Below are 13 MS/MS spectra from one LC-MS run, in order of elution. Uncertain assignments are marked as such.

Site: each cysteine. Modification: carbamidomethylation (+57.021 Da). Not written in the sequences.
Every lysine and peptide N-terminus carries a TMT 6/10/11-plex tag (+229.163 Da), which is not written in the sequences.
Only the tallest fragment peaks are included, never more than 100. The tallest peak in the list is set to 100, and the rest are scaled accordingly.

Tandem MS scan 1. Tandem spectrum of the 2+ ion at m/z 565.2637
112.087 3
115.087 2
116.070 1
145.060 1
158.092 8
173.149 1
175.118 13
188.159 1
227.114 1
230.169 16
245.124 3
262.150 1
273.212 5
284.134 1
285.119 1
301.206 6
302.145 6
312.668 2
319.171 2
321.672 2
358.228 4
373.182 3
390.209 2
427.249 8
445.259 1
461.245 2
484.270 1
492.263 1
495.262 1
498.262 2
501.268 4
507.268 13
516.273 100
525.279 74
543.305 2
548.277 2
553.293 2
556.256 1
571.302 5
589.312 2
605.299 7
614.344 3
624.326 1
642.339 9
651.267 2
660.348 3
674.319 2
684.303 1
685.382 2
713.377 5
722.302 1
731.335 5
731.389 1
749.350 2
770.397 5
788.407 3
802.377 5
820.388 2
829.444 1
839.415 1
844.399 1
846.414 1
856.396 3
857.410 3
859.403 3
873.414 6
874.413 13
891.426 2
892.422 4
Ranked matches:
1. AGS(ph)GSAAGSR (confidence 99%)
Matched intensity: 56%
Order not shown by the fragments: none
Identified fragments: [(516.273, "precursor-H3PO4²⁺"), (230.169, "tag ion"), (175.118, "y1"), (642.339, "b6-H3PO4"), (427.249, "b3-H3PO4"), (158.092, "y1-NH3"), (605.299, "y7"), (301.206, "b1"), (302.145, "y3-NH3"), (571.302, "b5-H3PO4"), (713.377, "b7-H3PO4"), (731.335, "y9-H3PO4"), (273.212, "a1"), (770.397, "b8-H3PO4"), (358.228, "b2"), (112.087, "R-NH3 immonium"), (245.124, "y2-NH3"), (373.182, "y4-NH3"), (390.209, "y4"), (319.171, "y3"), (674.319, "y8-H3PO4"), (461.245, "y5"), (651.267, "b5-H2O"), (548.277, "y6"), (484.270, "b4-H3PO4"), (556.256, "precursor-H2O²⁺"), (262.150, "y2"), (722.302, "b6-H2O"), (145.060, "internal GS")]

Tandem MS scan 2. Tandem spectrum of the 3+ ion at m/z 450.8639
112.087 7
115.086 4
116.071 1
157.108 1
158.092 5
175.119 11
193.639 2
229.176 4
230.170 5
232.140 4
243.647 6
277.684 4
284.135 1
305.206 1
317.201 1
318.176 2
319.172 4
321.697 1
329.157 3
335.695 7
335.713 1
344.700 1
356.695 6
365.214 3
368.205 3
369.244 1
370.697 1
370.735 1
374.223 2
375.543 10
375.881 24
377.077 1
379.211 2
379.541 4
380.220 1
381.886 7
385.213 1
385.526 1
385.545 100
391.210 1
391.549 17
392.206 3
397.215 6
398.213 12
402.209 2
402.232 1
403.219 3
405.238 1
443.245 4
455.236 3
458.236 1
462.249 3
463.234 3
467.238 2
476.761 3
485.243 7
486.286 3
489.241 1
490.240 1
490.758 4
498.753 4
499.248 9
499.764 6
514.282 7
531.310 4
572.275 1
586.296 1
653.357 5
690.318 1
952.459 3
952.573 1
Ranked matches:
1. SGS(ph)ARS(ph)PSGR (confidence 60%)
2. SGS(ph)ARSPS(ph)GR (confidence 35%)
Protein's organism: Chlamydomonas reinhardtii
Identified fragments, assuming the first: [(398.213, "y4-H2O"), (175.119, "y1"), (514.282, "b4-H3PO4"), (112.087, "R-NH3 immonium"), (485.243, "y5-H3PO4"), (335.695, "b5-H3PO4²⁺"), (356.695, "y7-H3PO4²⁺"), (158.092, "y1-NH3"), (230.170, "tag ion"), (443.245, "b3-H3PO4"), (232.140, "y2"), (319.172, "y3"), (374.223, "b2"), (317.201, "b1"), (157.108, "y1-H2O")]

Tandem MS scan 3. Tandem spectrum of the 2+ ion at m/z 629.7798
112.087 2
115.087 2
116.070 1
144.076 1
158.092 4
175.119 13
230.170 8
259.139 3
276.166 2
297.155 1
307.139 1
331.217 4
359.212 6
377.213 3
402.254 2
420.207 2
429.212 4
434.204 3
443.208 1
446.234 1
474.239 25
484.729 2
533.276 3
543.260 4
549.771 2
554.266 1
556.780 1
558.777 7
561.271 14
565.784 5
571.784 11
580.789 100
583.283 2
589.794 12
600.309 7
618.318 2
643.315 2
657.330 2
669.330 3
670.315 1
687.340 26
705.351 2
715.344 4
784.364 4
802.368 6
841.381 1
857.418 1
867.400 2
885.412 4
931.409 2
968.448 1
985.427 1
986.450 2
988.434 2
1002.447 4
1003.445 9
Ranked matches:
1. EDSPGS(ph)TTR (confidence 98%)
Matched intensity: 71%
Protein's organism: Chlamydomonas reinhardtii
Order not shown by the fragments: P4-G5
Identified fragments: [(580.789, "precursor-H3PO4²⁺"), (687.340, "y7-H3PO4"), (474.239, "b2"), (561.271, "b3"), (175.119, "y1"), (230.170, "tag ion"), (600.309, "y6-H3PO4"), (802.368, "y8-H3PO4"), (359.212, "b1"), (715.344, "b5"), (784.364, "b6-H3PO4"), (331.217, "a1"), (158.092, "y1-NH3"), (543.260, "b3-H2O"), (885.412, "b7-H3PO4"), (377.213, "y3"), (533.276, "a3"), (259.139, "y2-NH3"), (112.087, "R-NH3 immonium"), (276.166, "y2"), (446.234, "y4-H3PO4")]

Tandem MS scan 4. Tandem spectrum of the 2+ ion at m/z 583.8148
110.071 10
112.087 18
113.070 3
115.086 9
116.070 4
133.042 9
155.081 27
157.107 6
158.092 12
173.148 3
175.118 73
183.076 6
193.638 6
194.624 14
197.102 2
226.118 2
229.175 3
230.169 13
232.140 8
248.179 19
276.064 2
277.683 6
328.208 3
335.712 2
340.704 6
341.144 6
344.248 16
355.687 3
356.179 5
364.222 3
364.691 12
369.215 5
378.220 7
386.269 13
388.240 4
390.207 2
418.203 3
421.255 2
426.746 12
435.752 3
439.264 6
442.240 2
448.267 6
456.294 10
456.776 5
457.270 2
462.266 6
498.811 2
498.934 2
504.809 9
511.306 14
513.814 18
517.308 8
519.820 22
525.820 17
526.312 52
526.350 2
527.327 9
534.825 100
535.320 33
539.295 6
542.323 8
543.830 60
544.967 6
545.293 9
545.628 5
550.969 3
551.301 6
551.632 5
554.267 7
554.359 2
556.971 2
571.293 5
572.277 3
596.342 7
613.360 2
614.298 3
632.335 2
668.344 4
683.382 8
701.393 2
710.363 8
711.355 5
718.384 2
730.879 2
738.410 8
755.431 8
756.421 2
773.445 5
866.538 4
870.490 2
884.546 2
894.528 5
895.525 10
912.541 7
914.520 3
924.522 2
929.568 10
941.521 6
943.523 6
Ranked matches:
1. RSS(ph)APLAR (confidence 80%)
2. RS(ph)SAPLAR (confidence 15%)
Protein's organism: Chlamydomonas reinhardtii
Identified fragments, assuming the first: [(534.825, "precursor-H3PO4²⁺"), (175.118, "y1"), (112.087, "R-NH3 immonium"), (386.269, "b1"), (230.169, "tag ion"), (158.092, "y1-NH3"), (456.294, "y4"), (527.327, "y5"), (542.323, "b3-H3PO4"), (683.382, "y7-H3PO4"), (157.107, "y1-H2O"), (439.264, "y4-NH3"), (894.528, "b7-H3PO4"), (613.360, "b4-H3PO4")]

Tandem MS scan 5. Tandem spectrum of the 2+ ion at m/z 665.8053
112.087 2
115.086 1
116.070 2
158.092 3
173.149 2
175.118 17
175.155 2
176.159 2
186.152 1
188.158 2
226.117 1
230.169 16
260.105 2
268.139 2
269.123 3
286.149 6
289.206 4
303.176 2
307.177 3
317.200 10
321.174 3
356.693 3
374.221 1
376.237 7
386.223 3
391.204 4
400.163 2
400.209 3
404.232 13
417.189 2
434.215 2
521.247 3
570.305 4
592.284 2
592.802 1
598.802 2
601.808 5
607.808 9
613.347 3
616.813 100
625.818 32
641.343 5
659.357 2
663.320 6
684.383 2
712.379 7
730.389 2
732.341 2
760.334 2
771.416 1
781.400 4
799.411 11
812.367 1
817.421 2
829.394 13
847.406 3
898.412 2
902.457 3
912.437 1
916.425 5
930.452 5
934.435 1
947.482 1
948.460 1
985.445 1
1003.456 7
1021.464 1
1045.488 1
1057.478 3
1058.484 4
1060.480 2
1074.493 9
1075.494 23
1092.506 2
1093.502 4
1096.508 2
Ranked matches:
1. SSPS(ph)AASMQR (confidence 95%)
Matched intensity: 59%
Protein's organism: Chlamydomonas reinhardtii
Order not shown by the fragments: P3-S4
Identified fragments: [(616.813, "precursor-H3PO4²⁺"), (175.118, "y1"), (230.169, "tag ion"), (829.394, "y8-H3PO4"), (404.232, "b2"), (799.411, "b7-H3PO4"), (317.200, "b1"), (712.379, "b6-H3PO4"), (376.237, "a2"), (286.149, "y2-NH3"), (663.320, "y6"), (641.343, "b5-H3PO4"), (916.425, "y9-H3PO4"), (930.452, "b8-H3PO4"), (570.305, "b4-H3PO4"), (289.206, "a1"), (158.092, "y1-NH3"), (521.247, "y4"), (386.223, "b2-H2O"), (303.176, "y2"), (592.284, "y5"), (260.105, "internal MQ"), (112.087, "R-NH3 immonium"), (434.215, "y3"), (417.189, "y3-NH3"), (732.341, "y7-H3PO4")]

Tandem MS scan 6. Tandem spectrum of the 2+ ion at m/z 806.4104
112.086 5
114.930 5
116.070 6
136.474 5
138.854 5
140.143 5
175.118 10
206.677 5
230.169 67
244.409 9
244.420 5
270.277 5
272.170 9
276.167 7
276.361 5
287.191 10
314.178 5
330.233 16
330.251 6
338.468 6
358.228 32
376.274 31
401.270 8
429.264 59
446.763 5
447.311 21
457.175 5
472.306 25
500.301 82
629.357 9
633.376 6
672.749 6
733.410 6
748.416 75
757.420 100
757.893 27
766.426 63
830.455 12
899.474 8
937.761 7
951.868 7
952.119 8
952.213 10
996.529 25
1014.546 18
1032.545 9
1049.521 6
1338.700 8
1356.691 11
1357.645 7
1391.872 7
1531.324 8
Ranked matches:
1. GAAAPSS(ph)QGEAK (confidence 85%)
2. GAAAPS(ph)SQGEAK (confidence 15%)
Matched intensity: 54%
Protein's organism: Chlamydomonas reinhardtii
Order not shown by the fragments: P5-Q8, G9-E10
Identified fragments, assuming the first: [(757.420, "precursor-H3PO4²⁺"), (500.301, "b4"), (230.169, "tag ion"), (429.264, "b3"), (358.228, "b2"), (376.274, "y1"), (472.306, "a4"), (447.311, "y2"), (1014.546, "y8-H3PO4"), (330.233, "a2"), (830.455, "y6-H3PO4"), (287.191, "b1"), (401.270, "a3"), (633.376, "y4")]

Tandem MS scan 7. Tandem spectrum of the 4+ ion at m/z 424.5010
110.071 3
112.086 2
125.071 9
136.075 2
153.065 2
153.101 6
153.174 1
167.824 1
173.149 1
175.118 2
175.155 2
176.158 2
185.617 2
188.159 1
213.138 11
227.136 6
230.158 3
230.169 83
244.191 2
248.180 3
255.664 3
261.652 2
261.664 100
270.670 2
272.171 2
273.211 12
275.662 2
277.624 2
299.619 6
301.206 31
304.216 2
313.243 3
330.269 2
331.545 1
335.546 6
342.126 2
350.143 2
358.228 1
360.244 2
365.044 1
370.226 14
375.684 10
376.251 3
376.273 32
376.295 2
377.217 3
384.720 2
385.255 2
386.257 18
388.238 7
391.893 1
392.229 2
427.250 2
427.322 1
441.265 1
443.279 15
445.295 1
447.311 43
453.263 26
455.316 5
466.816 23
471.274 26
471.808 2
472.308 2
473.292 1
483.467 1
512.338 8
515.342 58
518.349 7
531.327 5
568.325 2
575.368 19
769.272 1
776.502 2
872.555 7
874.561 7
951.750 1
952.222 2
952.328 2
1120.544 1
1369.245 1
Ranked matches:
1. AST(ph)PPKGAAK (confidence 90%)
2. AS(ph)TPPKGAAK (confidence 5%)
Matched intensity: 53%
Protein's organism: Chlamydomonas reinhardtii
Order not shown by the fragments: none
Identified fragments, assuming the first: [(230.169, "tag ion"), (515.342, "y6²⁺"), (447.311, "y2"), (376.273, "y1"), (301.206, "b1"), (471.274, "b3-H3PO4"), (466.816, "y5²⁺"), (575.368, "y4"), (370.226, "b2-H2O"), (273.211, "a1"), (512.338, "internal PKG"), (518.349, "y3"), (388.238, "b2"), (376.251, "y7³⁺"), (360.244, "a2"), (568.325, "b4-H3PO4")]

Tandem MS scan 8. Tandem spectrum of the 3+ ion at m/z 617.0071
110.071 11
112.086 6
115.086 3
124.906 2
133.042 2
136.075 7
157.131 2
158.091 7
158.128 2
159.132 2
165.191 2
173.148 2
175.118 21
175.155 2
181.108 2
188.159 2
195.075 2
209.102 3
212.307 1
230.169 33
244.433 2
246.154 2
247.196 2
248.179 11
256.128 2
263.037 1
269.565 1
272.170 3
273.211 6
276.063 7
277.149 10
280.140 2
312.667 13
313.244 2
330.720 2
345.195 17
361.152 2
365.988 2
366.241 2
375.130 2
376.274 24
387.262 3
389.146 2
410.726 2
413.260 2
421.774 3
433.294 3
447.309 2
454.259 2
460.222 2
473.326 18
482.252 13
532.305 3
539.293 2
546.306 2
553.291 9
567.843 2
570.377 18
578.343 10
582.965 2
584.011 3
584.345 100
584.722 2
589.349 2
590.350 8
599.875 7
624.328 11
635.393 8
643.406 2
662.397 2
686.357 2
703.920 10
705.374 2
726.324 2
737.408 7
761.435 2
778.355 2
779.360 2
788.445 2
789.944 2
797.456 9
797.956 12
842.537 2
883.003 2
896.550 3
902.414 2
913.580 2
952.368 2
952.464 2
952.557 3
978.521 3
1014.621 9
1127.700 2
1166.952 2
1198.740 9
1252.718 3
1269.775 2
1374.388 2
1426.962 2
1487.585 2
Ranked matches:
1. DHAALTAS(ph)IQKR (confidence 95%)
2. DHAALT(ph)ASIQKR (confidence 5%)
Matched intensity: 58%
Protein's organism: Chlamydomonas reinhardtii
Order not shown by the fragments: T6-S8, Q10-K11
Identified fragments, assuming the first: [(584.345, "precursor-H3PO4³⁺"), (230.169, "tag ion"), (175.118, "y1"), (345.195, "b1"), (312.667, "b4²⁺"), (482.252, "b2"), (624.328, "b4"), (110.071, "H immonium"), (703.920, "y11-H3PO4²⁺"), (277.149, "b3²⁺"), (1198.740, "y9-H3PO4"), (1014.621, "y7-H3PO4"), (553.291, "b3"), (635.393, "y10-H3PO4²⁺"), (599.875, "y9-H3PO4²⁺"), (158.091, "y1-NH3"), (737.408, "b5"), (112.086, "R-NH3 immonium"), (978.521, "b8-H3PO4"), (209.102, "internal HA"), (421.774, "y5-H3PO4²⁺"), (387.262, "y4²⁺"), (913.580, "y6-H3PO4"), (1269.775, "y10-H3PO4"), (454.259, "a2"), (643.406, "y3-NH3"), (842.537, "y5-H3PO4"), (1127.700, "y8-H3PO4"), (546.306, "b9-H3PO4²⁺"), (181.108, "internal HA-CO"), (330.720, "y3²⁺"), (280.140, "internal HAA"), (410.726, "b6-H2O²⁺")]

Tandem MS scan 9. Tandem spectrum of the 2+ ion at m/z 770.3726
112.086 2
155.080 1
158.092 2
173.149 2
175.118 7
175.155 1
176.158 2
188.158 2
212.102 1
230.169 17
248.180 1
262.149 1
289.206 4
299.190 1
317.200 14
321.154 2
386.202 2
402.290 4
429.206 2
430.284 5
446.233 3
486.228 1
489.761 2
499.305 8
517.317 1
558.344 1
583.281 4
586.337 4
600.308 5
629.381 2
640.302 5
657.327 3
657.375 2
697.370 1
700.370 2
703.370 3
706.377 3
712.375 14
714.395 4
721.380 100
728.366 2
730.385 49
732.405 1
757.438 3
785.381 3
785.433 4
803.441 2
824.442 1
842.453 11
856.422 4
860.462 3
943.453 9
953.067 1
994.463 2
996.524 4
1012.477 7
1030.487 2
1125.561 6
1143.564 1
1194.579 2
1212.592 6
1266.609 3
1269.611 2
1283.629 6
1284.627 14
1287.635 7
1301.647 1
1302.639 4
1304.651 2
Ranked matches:
1. SLS(ph)SAGAGPGPSSR (confidence 85%)
2. SLSS(ph)AGAGPGPSSR (confidence 15%)
Matched intensity: 62%
Protein's organism: Chlamydomonas reinhardtii
Order not shown by the fragments: P9-G10, P11-S12
Identified fragments, assuming the first: [(721.380, "precursor-H3PO4²⁺"), (230.169, "tag ion"), (317.200, "b1"), (842.453, "b8-H3PO4"), (943.453, "y11"), (499.305, "b3-H3PO4"), (175.118, "y1"), (1012.477, "y12-H3PO4"), (1125.561, "y13-H3PO4"), (640.302, "y7-NH3"), (430.284, "b2"), (600.308, "y6"), (785.433, "b7-H3PO4"), (714.395, "b6-H3PO4"), (402.290, "a2"), (289.206, "a1"), (856.422, "y10"), (583.281, "y6-NH3"), (586.337, "b4-H3PO4"), (996.524, "b10-H3PO4"), (657.327, "y7"), (785.381, "y9"), (446.233, "y4"), (158.092, "y1-NH3"), (728.366, "y8"), (429.206, "y4-NH3"), (657.375, "b5-H3PO4"), (112.086, "R-NH3 immonium"), (262.149, "y2"), (155.080, "internal GP"), (212.102, "internal GPG"), (486.228, "y5-NH3")]

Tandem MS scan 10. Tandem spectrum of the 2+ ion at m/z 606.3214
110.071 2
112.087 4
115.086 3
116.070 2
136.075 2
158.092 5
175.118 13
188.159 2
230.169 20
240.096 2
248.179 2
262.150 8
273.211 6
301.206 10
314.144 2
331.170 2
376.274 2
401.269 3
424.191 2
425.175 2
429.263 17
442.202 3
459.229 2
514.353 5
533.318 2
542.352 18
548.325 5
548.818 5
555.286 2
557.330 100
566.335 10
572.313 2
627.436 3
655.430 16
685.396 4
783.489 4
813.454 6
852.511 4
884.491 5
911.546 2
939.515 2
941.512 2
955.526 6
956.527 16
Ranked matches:
1. AQLLQS(ph)SR (confidence 95%)
Matched intensity: 75%
Protein's organism: Chlamydomonas reinhardtii
Order not shown by the fragments: none
Identified fragments: [(557.330, "precursor-H3PO4²⁺"), (230.169, "tag ion"), (542.352, "b3"), (429.263, "b2"), (655.430, "b4"), (175.118, "y1"), (301.206, "b1"), (262.150, "y2"), (273.211, "a1"), (813.454, "y7-H3PO4"), (514.353, "a3"), (158.092, "y1-NH3"), (685.396, "y6-H3PO4"), (783.489, "b5"), (852.511, "b6-H3PO4"), (112.087, "R-NH3 immonium"), (627.436, "a4"), (401.269, "a2"), (572.313, "y5-H3PO4"), (331.170, "y3-H3PO4"), (459.229, "y4-H3PO4")]

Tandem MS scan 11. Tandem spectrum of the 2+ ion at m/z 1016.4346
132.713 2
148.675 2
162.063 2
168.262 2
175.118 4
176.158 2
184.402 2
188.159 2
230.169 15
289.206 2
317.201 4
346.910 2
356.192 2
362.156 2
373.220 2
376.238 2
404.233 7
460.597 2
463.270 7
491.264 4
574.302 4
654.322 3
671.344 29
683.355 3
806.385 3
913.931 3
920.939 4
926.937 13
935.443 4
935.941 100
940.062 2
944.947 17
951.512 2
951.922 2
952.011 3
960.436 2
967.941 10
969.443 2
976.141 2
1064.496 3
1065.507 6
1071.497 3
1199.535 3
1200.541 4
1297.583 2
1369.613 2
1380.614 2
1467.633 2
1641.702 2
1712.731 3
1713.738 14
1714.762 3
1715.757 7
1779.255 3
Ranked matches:
1. SSSM(ox)YS(ph)YTEPNSPTR (confidence 55%)
2. SSSM(ox)Y(ph)SYTEPNSPTR (confidence 35%)
Protein's organism: Chlamydomonas reinhardtii
Identified fragments, assuming the first: [(671.344, "y6"), (230.169, "tag ion"), (463.270, "a3"), (404.233, "b2"), (491.264, "b3"), (175.118, "y1"), (574.302, "b4-CH4SO"), (317.201, "b1"), (654.322, "y6-NH3"), (1064.496, "y9"), (356.192, "y3-NH3"), (373.220, "y3"), (289.206, "a1"), (376.238, "a2")]

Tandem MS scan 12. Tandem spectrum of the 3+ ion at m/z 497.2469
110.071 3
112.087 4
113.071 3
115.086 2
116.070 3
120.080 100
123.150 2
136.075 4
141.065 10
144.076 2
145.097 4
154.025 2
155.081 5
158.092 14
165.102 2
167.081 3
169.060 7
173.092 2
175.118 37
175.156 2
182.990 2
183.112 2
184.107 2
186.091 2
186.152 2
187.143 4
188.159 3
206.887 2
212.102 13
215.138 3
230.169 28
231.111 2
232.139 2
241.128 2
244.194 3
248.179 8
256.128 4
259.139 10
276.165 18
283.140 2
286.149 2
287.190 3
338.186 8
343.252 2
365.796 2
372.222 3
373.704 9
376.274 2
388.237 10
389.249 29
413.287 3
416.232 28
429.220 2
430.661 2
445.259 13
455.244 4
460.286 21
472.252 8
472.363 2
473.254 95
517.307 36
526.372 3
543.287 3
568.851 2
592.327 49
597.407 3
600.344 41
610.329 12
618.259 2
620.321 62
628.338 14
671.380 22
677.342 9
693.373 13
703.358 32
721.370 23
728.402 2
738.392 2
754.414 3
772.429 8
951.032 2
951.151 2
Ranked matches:
1. GEGFTAT(ph)GALTR (confidence 99%)
Matched intensity: 79%
Protein's organism: Chlamydomonas reinhardtii
Order not shown by the fragments: A6-T7
Identified fragments: [(120.080, "F immonium"), (473.254, "b3"), (620.321, "b4"), (592.327, "a4"), (600.344, "y6-H3PO4"), (175.118, "y1"), (517.307, "y5"), (703.358, "b5-H2O"), (389.249, "y3"), (230.169, "tag ion"), (416.232, "b2"), (721.370, "b5"), (671.380, "y7-H3PO4"), (460.286, "y4"), (276.165, "y2"), (158.092, "y1-NH3"), (693.373, "a5"), (445.259, "a3"), (388.237, "a2"), (259.139, "y2-NH3"), (772.429, "y8-H3PO4"), (155.081, "internal TA-H2O"), (112.087, "R-NH3 immonium"), (455.244, "b3-H2O"), (187.143, "internal LT-CO"), (145.097, "internal TA-CO"), (287.190, "b1"), (215.138, "internal LT"), (372.222, "y3-NH3"), (173.092, "internal TA")]

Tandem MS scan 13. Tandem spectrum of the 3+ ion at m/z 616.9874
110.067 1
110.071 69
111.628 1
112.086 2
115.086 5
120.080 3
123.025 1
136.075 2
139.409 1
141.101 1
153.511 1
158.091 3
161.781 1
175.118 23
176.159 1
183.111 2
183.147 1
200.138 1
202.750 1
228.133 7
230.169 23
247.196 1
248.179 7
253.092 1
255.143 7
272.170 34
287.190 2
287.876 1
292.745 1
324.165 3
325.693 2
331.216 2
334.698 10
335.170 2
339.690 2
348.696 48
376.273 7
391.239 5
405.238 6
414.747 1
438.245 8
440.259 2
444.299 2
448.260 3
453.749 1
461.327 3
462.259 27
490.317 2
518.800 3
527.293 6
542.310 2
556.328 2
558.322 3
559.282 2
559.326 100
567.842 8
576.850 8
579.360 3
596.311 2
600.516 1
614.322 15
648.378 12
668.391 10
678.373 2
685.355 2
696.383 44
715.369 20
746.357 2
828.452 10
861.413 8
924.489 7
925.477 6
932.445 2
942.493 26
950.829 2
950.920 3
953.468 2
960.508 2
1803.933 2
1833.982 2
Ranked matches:
1. TLDHINLTSSVS(ph)PR (confidence 90%)
2. TLDHINLTSS(ph)VSPR (confidence 5%)
Matched intensity: 75%
Protein's organism: Chlamydomonas reinhardtii
Order not shown by the fragments: T8-S12
Identified fragments, assuming the first: [(559.326, "b3"), (110.071, "H immonium"), (348.696, "b4²⁺"), (696.383, "b4"), (272.170, "y2"), (462.259, "b6²⁺"), (942.493, "y9-H3PO4"), (175.118, "y1"), (230.169, "tag ion"), (715.369, "y7-H3PO4"), (614.322, "y6-H3PO4"), (668.391, "a4"), (828.452, "y8-H3PO4"), (228.133, "internal IN"), (255.143, "y2-NH3"), (405.238, "b5²⁺"), (527.293, "y5-H3PO4"), (158.091, "y1-NH3"), (518.800, "b7²⁺"), (112.086, "R-NH3 immonium"), (678.373, "b4-H2O"), (440.259, "y4-H3PO4"), (331.216, "b1"), (339.690, "b4-H2O²⁺"), (444.299, "b2"), (453.749, "b6-NH3²⁺"), (200.138, "internal IN-CO"), (253.092, "internal DH")]

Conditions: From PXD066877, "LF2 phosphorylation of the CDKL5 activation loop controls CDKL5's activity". The sample was obtained from Chlamydomonas reinhardtii. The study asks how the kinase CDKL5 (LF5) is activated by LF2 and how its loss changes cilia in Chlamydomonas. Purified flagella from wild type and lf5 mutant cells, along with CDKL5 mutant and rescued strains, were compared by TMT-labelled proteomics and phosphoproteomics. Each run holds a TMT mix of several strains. Experimental condition: method: TMT 6-plex, Q Exactive Plus. The peptides come from proteins digested with trypsin. Fragmentation = HCD.